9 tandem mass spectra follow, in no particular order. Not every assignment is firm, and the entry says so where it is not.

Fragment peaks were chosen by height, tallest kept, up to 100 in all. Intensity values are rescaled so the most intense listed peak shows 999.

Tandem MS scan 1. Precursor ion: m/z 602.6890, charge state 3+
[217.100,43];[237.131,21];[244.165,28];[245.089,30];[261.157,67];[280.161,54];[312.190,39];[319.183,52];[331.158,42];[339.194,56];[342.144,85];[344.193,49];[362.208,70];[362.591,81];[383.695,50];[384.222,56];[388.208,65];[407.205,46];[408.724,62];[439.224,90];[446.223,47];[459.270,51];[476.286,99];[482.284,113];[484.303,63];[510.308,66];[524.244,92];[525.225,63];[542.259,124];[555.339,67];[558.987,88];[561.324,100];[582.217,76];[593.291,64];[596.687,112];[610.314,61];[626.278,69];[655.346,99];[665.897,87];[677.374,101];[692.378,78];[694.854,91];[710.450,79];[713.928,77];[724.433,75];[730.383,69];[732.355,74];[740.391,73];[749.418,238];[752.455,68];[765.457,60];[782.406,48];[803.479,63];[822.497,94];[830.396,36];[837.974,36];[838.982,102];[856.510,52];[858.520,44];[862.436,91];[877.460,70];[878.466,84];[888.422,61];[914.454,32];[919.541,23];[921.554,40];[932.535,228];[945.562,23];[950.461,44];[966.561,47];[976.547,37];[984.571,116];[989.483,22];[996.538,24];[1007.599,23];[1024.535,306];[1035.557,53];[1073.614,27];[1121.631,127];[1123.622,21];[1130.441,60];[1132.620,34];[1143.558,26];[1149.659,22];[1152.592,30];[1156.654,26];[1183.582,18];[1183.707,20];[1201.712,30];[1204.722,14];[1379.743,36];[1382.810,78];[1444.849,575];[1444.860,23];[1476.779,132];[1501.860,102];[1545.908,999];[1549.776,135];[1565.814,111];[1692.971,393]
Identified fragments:
  244.165 y2
  261.157 b2
  312.190 TPL internal
  344.193 b3-H2O
  362.208 b3
  561.324 y9++
  596.687 parent-H2O+++
  665.897 y11-NH3++
  713.928 y12-H2O++
  822.497 b7
  837.974 y14-H2O++
  856.510 y7
  932.535 b8-H2O
  966.561 y8-H2O
  984.571 y8
  1121.631 y9
  1444.849 y12
  1545.908 y13
  1692.971 y14
Best candidate: IFTPLLHQIELEKPK
Match confidence: 0.98
Elemental formula: C86H140N20O22; Observed mass: 1805.045 Da; Order taken from the database: P4-L6, I9-K13, P14-K15

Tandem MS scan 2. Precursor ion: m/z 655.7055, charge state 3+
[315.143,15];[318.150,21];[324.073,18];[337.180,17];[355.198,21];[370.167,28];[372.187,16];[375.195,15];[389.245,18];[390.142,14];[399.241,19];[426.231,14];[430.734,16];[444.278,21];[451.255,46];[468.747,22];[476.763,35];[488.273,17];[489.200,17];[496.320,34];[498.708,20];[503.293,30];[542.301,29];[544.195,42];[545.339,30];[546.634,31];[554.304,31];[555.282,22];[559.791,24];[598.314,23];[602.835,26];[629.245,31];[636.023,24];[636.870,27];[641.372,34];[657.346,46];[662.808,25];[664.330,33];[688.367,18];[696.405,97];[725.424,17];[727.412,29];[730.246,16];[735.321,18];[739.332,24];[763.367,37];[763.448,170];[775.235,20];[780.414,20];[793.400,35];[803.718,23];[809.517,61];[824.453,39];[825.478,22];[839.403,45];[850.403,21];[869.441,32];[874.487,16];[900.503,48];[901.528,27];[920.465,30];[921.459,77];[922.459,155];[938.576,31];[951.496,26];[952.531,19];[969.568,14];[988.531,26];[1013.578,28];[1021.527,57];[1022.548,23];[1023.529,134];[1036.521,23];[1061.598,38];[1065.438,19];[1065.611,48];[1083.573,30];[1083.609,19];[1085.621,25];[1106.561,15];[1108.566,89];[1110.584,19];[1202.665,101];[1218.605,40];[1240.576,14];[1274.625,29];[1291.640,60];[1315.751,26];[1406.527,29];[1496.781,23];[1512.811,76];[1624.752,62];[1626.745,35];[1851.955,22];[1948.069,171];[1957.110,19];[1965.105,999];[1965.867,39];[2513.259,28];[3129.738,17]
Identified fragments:
  389.245 y3
  476.763 b8++
  503.293 y4
  546.634 y13+++
  696.405 b6
  763.448 y6
  780.414 b13-NH3++
  824.453 b7
  900.503 y7
  952.531 b8
  1013.578 y8
  1065.611 b9
  1202.665 b10
  1315.751 b11
  1965.105 parent
Best candidate: LTLRPDQQLHIFNTLR
Match confidence: 0.90
Elemental formula: C88H145N27O24; Observed mass: 1964.095 Da; Termini: one end was not made by the enzyme; Order taken from the database: L1-L3, R4-D6, T14-R16

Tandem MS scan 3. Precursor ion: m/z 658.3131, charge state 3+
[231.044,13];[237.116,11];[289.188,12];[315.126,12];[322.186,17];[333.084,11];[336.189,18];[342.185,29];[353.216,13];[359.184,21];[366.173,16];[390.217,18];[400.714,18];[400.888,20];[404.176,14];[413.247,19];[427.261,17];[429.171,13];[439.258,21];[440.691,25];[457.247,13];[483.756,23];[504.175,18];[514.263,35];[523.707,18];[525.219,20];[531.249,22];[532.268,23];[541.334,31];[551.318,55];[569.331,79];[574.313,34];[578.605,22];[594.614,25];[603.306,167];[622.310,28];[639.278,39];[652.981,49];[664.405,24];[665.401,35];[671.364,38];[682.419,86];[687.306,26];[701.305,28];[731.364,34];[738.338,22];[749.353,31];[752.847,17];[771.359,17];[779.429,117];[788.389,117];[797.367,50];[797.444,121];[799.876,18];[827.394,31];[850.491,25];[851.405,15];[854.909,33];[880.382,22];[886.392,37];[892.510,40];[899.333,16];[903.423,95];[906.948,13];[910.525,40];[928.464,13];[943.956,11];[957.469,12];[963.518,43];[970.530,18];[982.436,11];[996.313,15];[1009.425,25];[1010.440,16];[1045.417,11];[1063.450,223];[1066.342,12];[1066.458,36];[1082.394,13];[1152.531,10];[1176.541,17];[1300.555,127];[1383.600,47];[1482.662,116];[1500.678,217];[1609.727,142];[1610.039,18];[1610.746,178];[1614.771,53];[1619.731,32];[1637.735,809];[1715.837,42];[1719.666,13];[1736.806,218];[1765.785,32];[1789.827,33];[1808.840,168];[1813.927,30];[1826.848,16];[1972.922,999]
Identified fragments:
  336.189 y3
  366.173 b6-H2O++
  440.691 b7++
  525.219 b9-NH3++
  671.364 PHTVHV internal
  701.305 b12++
  880.382 b7
  906.948 y16++
  1009.425 b8
  1066.458 b9
  1300.555 b11
  1383.600 b12-H2O
  1482.662 b13-H2O
  1500.678 b13
  1619.731 b14-H2O
  1637.735 b14
  1736.806 b15
  1789.827 b16-H2O
  1972.922 parent
Best candidate: C(cam)TYRPAMEGPHTVHVAF
Match confidence: 0.95
Elemental formula: C87H129N25O24S2; Observed mass: 1971.917 Da; Termini: one end was not made by the enzyme; Order taken from the database: T2-M7, P10-H11, A16-F17

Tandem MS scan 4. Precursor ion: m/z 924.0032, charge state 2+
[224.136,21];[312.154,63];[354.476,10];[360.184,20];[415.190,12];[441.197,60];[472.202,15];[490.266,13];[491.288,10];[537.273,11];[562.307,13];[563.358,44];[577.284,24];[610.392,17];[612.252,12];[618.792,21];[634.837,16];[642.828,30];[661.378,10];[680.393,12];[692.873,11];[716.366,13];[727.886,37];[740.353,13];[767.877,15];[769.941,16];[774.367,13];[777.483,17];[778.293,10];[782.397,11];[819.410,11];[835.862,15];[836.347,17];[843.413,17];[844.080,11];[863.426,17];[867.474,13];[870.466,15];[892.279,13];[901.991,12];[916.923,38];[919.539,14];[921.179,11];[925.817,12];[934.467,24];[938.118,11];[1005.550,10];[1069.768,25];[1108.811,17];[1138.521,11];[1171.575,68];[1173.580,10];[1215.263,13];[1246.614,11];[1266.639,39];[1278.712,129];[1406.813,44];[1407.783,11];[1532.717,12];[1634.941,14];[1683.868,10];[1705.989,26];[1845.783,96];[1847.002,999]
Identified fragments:
  312.154 b3
  441.197 b4
  563.358 y5
  577.284 b10-H2O++
  642.828 b11++
  716.366 PQEFTI internal
  727.886 b13++
  777.483 y7
  1171.575 b10
  1266.639 b11-H2O
  1278.712 y11
  1406.813 y12
  1634.941 y14
  1683.868 b15-NH3
  1847.002 parent
Best candidate: (+26)-DAVEKPQEFTIVAFVK
Match confidence: 0.80
Observed mass: 1845.992 Da

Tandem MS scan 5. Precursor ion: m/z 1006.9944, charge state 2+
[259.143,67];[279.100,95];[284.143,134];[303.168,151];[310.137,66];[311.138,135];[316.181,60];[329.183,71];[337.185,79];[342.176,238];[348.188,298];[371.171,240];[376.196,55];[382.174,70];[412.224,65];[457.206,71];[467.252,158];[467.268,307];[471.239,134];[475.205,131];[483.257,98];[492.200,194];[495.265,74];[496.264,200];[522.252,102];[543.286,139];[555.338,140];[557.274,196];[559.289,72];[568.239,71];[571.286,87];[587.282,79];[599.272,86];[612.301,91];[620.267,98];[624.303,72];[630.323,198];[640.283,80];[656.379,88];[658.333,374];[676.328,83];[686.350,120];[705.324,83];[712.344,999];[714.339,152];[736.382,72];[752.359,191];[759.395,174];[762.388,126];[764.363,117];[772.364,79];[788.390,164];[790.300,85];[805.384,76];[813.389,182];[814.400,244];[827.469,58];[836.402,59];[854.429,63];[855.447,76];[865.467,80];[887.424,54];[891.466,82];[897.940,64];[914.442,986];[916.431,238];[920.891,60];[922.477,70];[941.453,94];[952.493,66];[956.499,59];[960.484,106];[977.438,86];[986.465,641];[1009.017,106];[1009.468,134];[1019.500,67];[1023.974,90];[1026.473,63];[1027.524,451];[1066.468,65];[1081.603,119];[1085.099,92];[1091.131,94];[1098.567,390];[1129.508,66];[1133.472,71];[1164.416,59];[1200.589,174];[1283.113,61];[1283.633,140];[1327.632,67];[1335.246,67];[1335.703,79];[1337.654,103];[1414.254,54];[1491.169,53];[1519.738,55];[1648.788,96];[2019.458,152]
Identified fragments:
  342.176 y3
  348.188 b3
  467.268 a4
  495.265 b4
  557.274 PAMAVS internal
  568.239 FYEQ internal
  587.282 LYFY internal
  658.333 b5
  712.344 y7
  813.389 y8
  914.442 y9
  986.465 b8
  1027.524 y10
  1098.567 y11
  1200.589 b10
  1283.633 b11-H2O
  1337.654 y13-H2O
  1648.788 y15-NH3
Best candidate: ALYFYEQAITTPAMAVSH
Match confidence: 0.99
Elemental formula: C93H137N21O27S; Observed mass: 2011.974 Da; Termini: one end was not made by the enzyme; Order taken from the database: A1-Y3, E6-Q7, P12-A15, V16-H18

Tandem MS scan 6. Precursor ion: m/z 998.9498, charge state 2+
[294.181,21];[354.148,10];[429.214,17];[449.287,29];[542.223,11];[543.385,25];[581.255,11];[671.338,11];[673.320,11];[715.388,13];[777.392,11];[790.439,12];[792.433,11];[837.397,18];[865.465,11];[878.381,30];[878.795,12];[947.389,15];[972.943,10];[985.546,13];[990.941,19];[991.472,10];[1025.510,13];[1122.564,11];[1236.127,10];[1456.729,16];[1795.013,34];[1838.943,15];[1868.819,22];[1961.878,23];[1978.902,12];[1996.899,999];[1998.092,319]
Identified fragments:
  294.181 y2
  429.214 b3
  671.338 b5
  837.397 y7
  1996.899 parent
Best candidate: IEWLESHQDADIEDFK with a sodium ion in place of a proton (+21.982 Da) (unlocalised)
Match confidence: 0.40
Observed mass: 1995.885 Da

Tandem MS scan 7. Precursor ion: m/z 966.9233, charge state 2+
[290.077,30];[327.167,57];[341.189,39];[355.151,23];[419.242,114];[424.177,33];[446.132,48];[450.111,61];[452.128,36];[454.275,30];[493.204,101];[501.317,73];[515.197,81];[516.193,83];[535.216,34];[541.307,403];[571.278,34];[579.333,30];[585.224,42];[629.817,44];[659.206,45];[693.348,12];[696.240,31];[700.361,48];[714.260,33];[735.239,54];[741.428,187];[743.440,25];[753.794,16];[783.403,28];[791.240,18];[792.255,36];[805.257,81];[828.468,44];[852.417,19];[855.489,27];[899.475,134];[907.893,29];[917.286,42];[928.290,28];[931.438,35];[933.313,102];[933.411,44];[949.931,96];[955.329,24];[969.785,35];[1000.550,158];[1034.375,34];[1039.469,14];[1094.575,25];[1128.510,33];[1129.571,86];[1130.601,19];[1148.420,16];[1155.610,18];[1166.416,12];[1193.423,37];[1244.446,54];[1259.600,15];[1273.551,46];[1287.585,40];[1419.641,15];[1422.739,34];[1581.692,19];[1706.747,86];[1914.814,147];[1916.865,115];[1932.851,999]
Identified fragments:
  327.167 a3
  341.189 y3
  450.111 C(cam)C(cam)E internal
  454.275 y4
  515.197 b4
  541.307 y5
  629.817 y12++
  741.428 y7
  828.468 y8
  933.313 b7
  1000.550 y10
  1034.375 b8
  1129.571 y11
  1706.747 y15
  1932.851 parent
Best candidate: (+26)-AEQC(cam)C(cam)EETASSISLHGK
Match confidence: 0.85
Observed mass: 1931.832 Da; Order taken from the database: A1-E2, Q3-C4, S11-I12, H15-K17

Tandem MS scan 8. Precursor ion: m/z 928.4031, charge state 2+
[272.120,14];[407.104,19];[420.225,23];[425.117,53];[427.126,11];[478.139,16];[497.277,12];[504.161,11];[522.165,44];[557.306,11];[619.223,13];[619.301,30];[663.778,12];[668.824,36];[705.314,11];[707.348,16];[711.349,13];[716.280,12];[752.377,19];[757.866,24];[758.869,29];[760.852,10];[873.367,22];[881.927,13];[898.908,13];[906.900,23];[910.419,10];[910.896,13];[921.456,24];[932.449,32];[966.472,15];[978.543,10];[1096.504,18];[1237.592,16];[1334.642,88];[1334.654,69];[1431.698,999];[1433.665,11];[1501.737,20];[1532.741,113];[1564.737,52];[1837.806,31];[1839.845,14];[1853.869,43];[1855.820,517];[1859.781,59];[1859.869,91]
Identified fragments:
  407.104 b3-H2O
  420.225 y3
  425.117 b3
  504.161 b4-H2O
  522.165 b4
  619.223 b5
  619.301 y11++
  707.348 y13-H2O++
  711.349 y5
  716.280 b6
  757.866 y14-H2O++
  966.472 y8
  1237.592 y11
  1334.642 y12
  1431.698 y13
  1532.741 y14
Best candidate: C(cys)TTPPPSSGPTYQC(cam)LK
Match confidence: 0.85
Elemental formula: C77H122N20O27S3; Observed mass: 1854.792 Da; Order taken from the database: C1-T2, G9-T11, Y12-Q13, C14-K16

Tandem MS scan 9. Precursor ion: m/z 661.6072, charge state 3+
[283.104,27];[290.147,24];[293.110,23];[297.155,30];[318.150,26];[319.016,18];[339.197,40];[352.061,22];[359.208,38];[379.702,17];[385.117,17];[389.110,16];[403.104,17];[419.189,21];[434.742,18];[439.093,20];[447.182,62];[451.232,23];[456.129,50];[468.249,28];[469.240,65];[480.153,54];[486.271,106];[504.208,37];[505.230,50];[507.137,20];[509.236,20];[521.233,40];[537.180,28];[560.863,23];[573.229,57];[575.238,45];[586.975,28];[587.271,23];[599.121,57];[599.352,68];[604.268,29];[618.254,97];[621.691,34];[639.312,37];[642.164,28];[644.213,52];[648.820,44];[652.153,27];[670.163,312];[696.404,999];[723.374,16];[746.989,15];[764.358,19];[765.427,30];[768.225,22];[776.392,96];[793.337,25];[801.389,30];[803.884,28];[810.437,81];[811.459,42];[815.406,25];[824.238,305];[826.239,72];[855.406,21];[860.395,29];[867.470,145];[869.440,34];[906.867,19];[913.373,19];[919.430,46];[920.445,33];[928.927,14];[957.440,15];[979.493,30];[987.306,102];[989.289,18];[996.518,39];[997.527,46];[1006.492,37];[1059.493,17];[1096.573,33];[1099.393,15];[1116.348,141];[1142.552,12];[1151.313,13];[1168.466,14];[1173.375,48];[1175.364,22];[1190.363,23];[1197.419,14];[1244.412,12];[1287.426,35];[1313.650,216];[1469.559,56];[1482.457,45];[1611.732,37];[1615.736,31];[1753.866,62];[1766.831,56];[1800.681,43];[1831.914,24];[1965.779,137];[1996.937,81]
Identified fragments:
  352.061 b2
  439.093 b3
  469.240 y5-NH3
  486.271 y5
  504.208 PGYEG internal
  599.121 b4
  599.352 y6
  618.254 PGYEGN internal
  642.164 a5
  648.820 y13-NH3++
  652.153 b5-H2O
  670.163 b5
  696.404 y7
  764.358 y15-NH3++
  810.437 y8
  824.238 b7
  867.470 y9
  979.493 y10-NH3
  987.306 b8
  996.518 y10
  997.527 y10 13C
  1116.348 b9
  1142.552 y11-NH3
  1173.375 b10
  1287.426 b11
  1313.650 y13
Best candidate: C(cys)ESC(cam)APGYEGNPIQPGGK
Match confidence: 0.85
Elemental formula: C80H123N23O30S3; Observed mass: 1981.800 Da; Order taken from the database: C1-E2, P6-G7, Q14-K18

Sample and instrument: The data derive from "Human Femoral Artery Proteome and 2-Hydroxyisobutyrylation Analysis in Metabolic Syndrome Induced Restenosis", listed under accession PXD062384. organism=Homo sapiens. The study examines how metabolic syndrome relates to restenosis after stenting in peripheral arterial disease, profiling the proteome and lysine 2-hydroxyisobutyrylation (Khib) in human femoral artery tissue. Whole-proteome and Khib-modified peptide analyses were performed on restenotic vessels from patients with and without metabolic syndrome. The peptides result from digestion with trypsin. Instrument: timsTOF Pro. Processing: isotope clusters collapsed and converted to charge 1; other peaks left as measured.